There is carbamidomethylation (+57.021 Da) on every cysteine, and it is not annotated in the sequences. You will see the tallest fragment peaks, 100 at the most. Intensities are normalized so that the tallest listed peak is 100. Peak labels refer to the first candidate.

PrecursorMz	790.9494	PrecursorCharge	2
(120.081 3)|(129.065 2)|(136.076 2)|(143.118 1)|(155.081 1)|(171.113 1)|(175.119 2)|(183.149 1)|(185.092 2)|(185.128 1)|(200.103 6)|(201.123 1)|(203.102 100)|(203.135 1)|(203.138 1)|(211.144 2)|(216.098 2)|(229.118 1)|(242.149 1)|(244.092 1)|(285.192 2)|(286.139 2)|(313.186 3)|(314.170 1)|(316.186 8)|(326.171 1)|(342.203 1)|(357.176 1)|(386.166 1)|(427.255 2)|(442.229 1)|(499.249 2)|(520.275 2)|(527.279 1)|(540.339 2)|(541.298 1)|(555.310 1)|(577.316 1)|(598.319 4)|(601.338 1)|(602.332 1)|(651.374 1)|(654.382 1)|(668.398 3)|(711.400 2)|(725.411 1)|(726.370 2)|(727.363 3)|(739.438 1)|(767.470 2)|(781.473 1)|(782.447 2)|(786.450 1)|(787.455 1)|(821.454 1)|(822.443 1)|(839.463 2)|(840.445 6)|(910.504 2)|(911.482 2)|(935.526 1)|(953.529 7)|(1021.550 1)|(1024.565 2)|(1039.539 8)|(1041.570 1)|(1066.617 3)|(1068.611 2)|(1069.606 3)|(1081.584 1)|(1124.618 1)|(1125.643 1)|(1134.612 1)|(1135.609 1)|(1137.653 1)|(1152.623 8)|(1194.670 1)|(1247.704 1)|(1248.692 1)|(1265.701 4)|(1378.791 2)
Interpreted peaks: {"129.065": "b2", "143.118": "internal AV-CO", "171.113": "internal AV", "183.149": "internal LP-CO", "185.092": "y2-H2O", "185.128": "internal AL", "200.103": "b3", "201.123": "internal LN[Deamidated]-CO", "203.102": "y2", "211.144": "internal LP", "229.118": "internal LN[Deamidated]", "242.149": "internal QL", "285.192": "a4", "286.139": "internal N[Deamidated]AV", "313.186": "b4", "314.170": "internal LAE", "316.186": "y3", "427.255": "internal LAEL", "442.229": "internal QLAE", "499.249": "b6", "598.319": "b7", "726.370": "b8", "821.454": "b9-H2O", "839.463": "b9", "910.504": "b10", "1039.539": "b11", "1134.612": "b12-H2O", "1135.609": "b12-H2O 13C", "1152.623": "b12", "1247.704": "b13-H2O", "1248.692": "b13-NH3", "1265.701": "b13", "1378.791": "b14"}
Peptide call: GAALN[Deamidated]AVQLAELLLPS
P(correct): 95%
Molecular formula: C71H121N17O23; Calculated mass: 1579.8821 Da; Explained intensity: 68%

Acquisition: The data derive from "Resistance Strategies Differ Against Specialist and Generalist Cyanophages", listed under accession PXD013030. The study examines how naturally resistant marine Synechococcus cyanobacteria resist infection by specialist and generalist cyanophages, and whether resistance acts outside the cell (blocking entry) or inside it (arrest during infection). Proteomics was run on cyanobacterial cultures infected with cyanophages, plus an uninfected culture. For digestion, trypsin was used. Fragmentation by HCD; spectra measured on Q Exactive.